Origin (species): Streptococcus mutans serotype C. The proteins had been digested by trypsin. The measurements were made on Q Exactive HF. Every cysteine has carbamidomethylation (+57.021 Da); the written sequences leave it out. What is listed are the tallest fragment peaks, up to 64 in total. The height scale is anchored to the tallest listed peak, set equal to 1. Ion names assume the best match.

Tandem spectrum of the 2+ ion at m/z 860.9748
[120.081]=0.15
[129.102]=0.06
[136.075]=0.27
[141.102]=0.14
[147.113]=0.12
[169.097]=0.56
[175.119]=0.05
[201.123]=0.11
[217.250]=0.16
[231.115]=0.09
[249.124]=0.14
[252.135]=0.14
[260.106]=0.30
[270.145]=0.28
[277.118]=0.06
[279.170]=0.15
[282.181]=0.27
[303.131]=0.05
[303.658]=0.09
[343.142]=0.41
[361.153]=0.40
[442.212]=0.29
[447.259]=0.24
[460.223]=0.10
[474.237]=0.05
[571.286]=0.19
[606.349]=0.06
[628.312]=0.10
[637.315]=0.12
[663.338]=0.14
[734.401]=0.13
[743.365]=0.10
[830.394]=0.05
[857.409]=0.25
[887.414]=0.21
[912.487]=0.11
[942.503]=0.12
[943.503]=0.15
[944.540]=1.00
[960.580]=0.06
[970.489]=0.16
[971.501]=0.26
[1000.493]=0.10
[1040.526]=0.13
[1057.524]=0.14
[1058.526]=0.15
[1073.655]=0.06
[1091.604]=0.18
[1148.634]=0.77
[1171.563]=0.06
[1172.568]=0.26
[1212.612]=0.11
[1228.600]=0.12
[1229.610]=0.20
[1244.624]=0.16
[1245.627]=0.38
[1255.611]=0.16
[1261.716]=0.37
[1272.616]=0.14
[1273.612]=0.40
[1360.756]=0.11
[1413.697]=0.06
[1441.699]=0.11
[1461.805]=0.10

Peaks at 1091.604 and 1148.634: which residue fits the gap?
The peaks are 57.030 apart, matching glycine (G) with residue mass 57.021.

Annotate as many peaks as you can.
147.113	y1+ +K
606.349	y6+
734.401	y8+ +GA
944.540	y10+ +PL
1091.604	y11+ +F
1148.634	y12+ +G
1261.716	y13+ +I
1461.805	y15+ +TV
260.106	b2+ +VC
361.153	b3+ +T
460.223	b4+ +V
129.102	y1-H2O+
343.142	b3-H2O+
442.212	b4-H2O+
474.237	internal CTVI
120.081	immonium F

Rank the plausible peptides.
VCTVIGFPLGATTSAVK
Confidence in the match: high, 90%

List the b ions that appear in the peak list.
b2, b3 and b4.

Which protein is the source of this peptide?
Deoxyribose-phosphate aldolase (deoC, Q8DU34), residues 57 to 73.

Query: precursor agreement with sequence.
Calculation gives m/z 860.9687, hence an error of +7.0 ppm.

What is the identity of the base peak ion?
m/z 944.540 is labelled y10+, which refers to the last 10 residues (PLGATTSAVK), charge 1+.